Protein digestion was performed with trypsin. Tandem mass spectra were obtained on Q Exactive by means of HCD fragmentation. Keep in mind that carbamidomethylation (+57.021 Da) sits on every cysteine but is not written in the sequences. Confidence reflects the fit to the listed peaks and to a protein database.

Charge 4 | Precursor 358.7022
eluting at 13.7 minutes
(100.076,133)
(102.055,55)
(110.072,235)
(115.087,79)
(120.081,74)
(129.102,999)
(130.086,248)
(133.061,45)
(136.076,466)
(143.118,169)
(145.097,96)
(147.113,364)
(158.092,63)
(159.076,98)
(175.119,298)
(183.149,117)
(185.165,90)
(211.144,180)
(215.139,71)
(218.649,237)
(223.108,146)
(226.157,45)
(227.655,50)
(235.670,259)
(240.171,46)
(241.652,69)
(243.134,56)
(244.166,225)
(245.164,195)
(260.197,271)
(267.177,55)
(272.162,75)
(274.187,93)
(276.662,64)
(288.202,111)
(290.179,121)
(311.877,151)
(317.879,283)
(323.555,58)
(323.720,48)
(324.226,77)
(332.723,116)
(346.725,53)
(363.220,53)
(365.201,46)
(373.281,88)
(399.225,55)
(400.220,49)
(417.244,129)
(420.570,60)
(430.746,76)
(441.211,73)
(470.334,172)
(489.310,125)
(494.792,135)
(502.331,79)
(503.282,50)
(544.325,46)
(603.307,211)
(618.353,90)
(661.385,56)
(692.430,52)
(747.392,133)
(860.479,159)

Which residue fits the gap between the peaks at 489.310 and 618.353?
Observed difference: 129.043. Matching residue: glutamate (E). Residue mass: 129.043.

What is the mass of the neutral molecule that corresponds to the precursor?
The value is 1430.780 Da, the product of (m/z − 1.00728) and 4.

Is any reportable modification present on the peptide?
No, none.

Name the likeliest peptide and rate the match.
{"ATGDVKLEESKVR": "99%"}

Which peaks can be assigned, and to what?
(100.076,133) unassigned
(102.055,55) imm(E)
(110.072,235) unassigned
(115.087,79) unassigned
(120.081,74) unassigned
(129.102,999) unassigned
(130.086,248) unassigned
(133.061,45) unassigned
(136.076,466) unassigned
(143.118,169) unassigned
(145.097,96) a2
(147.113,364) unassigned
(158.092,63) y1-NH3
(159.076,98) unassigned
(175.119,298) y1
(183.149,117) unassigned
(185.165,90) unassigned
(211.144,180) unassigned
(215.139,71) unassigned
(218.649,237) unassigned
(223.108,146) unassigned
(226.157,45) unassigned
(227.655,50) unassigned
(235.670,259) unassigned
(240.171,46) unassigned
(241.652,69) unassigned
(243.134,56) unassigned
(244.166,225) unassigned
(245.164,195) y4²⁺
(260.197,271) unassigned
(267.177,55) unassigned
(272.162,75) unassigned
(274.187,93) y2
(276.662,64) unassigned
(288.202,111) unassigned
(290.179,121) unassigned
(311.877,151) unassigned
(317.879,283) unassigned
(323.555,58) unassigned
(323.720,48) unassigned
(324.226,77) unassigned
(332.723,116) unassigned
(346.725,53) unassigned
(363.220,53) y9³⁺
(365.201,46) y6-H2O²⁺
(373.281,88) unassigned
(399.225,55) unassigned
(400.220,49) unassigned
(417.244,129) unassigned
(420.570,60) y11³⁺
(430.746,76) y7²⁺
(441.211,73) unassigned
(470.334,172) unassigned
(489.310,125) y4
(494.792,135) y8²⁺
(502.331,79) unassigned
(503.282,50) unassigned
(544.325,46) y9²⁺
(603.307,211) unassigned
(618.353,90) y5
(661.385,56) unassigned
(692.430,52) unassigned
(747.392,133) y6
(860.479,159) y7